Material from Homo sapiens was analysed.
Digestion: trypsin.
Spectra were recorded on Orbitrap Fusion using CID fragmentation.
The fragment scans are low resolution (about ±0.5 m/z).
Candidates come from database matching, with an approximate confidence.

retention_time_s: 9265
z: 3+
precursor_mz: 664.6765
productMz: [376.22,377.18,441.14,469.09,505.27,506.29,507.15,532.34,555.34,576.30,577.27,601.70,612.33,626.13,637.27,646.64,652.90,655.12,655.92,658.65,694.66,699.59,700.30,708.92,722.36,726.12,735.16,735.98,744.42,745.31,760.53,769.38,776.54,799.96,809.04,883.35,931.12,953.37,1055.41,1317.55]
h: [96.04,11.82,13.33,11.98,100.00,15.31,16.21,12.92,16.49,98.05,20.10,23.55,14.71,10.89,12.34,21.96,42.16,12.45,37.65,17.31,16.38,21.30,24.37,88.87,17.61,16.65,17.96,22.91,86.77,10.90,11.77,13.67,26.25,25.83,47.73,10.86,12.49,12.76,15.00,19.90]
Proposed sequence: DDPLTNLNTAFDVAEK[TMT6plex] (confidence 99%)
Theoretical neutral mass: 1991.0050 Da; Intensity explained: 69%; Bond coverage: 10 of 15; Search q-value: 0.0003; From protein: Alpha-actinin-1 (ACTN1, P12814); Protein positions: 199-214; Protein's organism: Homo sapiens
Ion assignments:
- 376.22: y1+
- 505.27: y2+
- 576.30: y3+
- 555.34: y8++
- 612.33: y9++
- 726.12: y11++
- 776.54: y12++
- 441.14: b4+
- 769.38: b7+
- 883.35: b8+
- 1055.41: b10+
- 601.70: b11++
- 1317.55: b12+
- 708.92: b13++
- 744.42: b14++
- 809.04: b15++
- 799.96: b15-H2O++
- 658.65: precursor-H2O+++
- 377.18: y1+ 13C
- 506.29: y2+ 13C
- 577.27: y3+ 13C